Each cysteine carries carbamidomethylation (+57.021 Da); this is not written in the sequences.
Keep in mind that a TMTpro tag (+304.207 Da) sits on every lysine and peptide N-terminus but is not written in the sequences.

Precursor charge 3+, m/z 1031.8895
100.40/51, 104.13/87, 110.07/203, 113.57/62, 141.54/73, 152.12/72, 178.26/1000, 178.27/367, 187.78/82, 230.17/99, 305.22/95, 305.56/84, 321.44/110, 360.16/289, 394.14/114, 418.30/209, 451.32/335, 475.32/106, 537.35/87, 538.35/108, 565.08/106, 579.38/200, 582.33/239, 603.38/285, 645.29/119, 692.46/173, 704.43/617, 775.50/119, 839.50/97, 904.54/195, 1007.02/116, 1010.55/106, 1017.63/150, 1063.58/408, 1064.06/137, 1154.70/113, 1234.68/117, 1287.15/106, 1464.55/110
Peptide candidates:
  LGQTPFDVADEGLVEHLEM[Oxidation]LQK (highly likely, 90%)
Modified residues: oxidation on M19 | Precursor mass error: +3.8 ppm | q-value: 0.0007 | Species: Mus musculus
Peak annotations: 110.07 (imm. H), 305.22 (tag ion), 360.16 (int. PFD), 418.30 (b1+), 451.32 (y1+), 475.32 (b2+), 579.38 (y2+), 603.38 (b3+), 645.29 (int. PFDVAD), 692.46 (y3+), 704.43 (b4+), 775.50 (y4-CH4SO+), 839.50 (y4+), 904.54 (y5-CH4SO+), 1007.02 (b16++), 1010.55 (parent-CH4SO+++), 1017.63 (y6-CH4SO+), 1063.58 (b7+)

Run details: Sample organism: Mus musculus. Recorded for this sample: material: heart. Protease used: trypsin. Spectra were recorded on Orbitrap Fusion Lumos using HCD fragmentation.